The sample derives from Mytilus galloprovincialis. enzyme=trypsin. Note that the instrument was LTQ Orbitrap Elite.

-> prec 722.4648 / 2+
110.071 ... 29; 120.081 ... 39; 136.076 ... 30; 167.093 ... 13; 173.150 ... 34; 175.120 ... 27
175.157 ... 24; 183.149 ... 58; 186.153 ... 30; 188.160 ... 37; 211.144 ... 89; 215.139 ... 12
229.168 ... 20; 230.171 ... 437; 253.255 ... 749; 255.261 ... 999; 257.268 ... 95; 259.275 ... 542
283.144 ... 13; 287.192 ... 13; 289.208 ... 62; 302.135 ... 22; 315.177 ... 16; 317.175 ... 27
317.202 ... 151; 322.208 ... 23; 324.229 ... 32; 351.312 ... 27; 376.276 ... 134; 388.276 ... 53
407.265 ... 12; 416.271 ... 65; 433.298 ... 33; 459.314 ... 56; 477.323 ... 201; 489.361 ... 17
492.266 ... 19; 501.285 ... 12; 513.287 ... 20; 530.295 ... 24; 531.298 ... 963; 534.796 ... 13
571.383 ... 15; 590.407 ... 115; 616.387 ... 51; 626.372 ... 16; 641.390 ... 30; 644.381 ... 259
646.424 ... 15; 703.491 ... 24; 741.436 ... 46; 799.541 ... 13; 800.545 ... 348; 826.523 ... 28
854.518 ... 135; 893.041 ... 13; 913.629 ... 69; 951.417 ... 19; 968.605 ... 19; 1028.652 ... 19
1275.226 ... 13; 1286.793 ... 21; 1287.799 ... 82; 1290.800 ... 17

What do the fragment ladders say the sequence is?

The precursor, m/z 722.4648 with charge state 2+, has neutral mass 1442.915 Da.

From a start of water plus a proton (19.018), the y ions read from the C-terminal end:
y1 376.276: +357.258 = K(+229.16)
y2 477.323: +101.047 = T
y3 590.407: +113.084 = L/I
y4 703.491: +113.084 = L/I
y5 800.545: +97.054 = P
y6 913.629: +113.084 = L/I
y7 1028.652: +115.023 = D
Between the last y ion and the whole peptide (MH+): 415.27 = a gap that may be S + V, after taking off the terminal +229.16 (this step gives no order)

b series (read from the N-terminus; start 1.007, a proton):
b1 317.202: +316.195 = S with the terminal +229.16
b2 416.271: +99.069 = V
b3 531.298: +115.027 = D
b4 644.381: +113.083 = L/I
b5 741.436: +97.055 = P
b6 854.518: +113.082 = L/I
MH+ minus water minus the last b ion: 571.39 = unidentified residues

Assigned peptide (+229.16)-SVDIPLITK(+229.16), theoretical mass 1442.911 Da. The masses do not tell L from I, so that choice is not read from the ladders.

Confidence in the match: 99%
Peak annotations: int. IP-28 (183.149), int. IP (211.144), int. IT (215.139), intact tag (230.171), a1 (289.208), b1 (317.202), int. IPL (324.229), y1 (376.276), a2 (388.276), b2 (416.271), y2-18 (459.314), y2 (477.323), b3-18 (513.287), b3 (531.298), y3 (590.407), a4 (616.387), b4-18 (626.372), b4 (644.381), y4 (703.491), b5 (741.436), y5 (800.545), a6 (826.523), b6 (854.518), y6 (913.629), y7 (1028.652)